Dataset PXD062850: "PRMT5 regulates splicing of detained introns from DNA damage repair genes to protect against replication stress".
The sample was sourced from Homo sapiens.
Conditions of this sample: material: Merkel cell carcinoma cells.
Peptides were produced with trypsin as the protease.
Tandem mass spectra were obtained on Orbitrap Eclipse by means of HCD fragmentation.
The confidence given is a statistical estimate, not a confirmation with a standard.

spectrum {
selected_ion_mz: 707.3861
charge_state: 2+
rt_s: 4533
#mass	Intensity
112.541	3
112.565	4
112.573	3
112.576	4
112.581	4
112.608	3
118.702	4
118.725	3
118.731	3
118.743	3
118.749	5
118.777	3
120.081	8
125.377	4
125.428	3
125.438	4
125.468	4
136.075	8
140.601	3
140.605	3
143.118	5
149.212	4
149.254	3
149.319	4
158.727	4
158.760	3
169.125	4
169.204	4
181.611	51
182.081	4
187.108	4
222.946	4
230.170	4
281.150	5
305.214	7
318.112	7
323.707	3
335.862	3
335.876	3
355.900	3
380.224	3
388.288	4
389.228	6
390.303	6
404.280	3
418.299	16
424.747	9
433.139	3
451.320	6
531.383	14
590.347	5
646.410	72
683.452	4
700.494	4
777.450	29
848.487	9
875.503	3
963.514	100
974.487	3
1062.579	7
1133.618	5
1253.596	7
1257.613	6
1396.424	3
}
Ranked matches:
1) [+304.2071]-LLDMADVAVY [0.99]
Mods: a TMTpro tag on the N-terminus | Chemical formula: C58[13C]7H105N11[15N]2O19S | Intensity explained: 54% | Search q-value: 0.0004 | Source protein: Long-chain fatty acid transport protein 4 (SLC27A4, Q6P1M0) | Location: 528-537 | Taxon: Homo sapiens | Order not fixed by the main ion series: none
Fragment matches:
| m/z | ion |
|---|---|
| 182.08 | y1 |
| 281.15 | y2 |
| 418.30 | b1 |
| 531.38 | b2 |
| 646.41 | b3 |
| 777.45 | b4 |
| 848.49 | b5 |
| 963.51 | b6 |
| 1062.58 | b7 |
| 1133.62 | b8 |
| 390.30 | a1 |
| 318.11 | internal-DMA |
| 433.14 | internal-DMAD |
| 136.08 | Imm-Y |
| 305.21 | tag ion |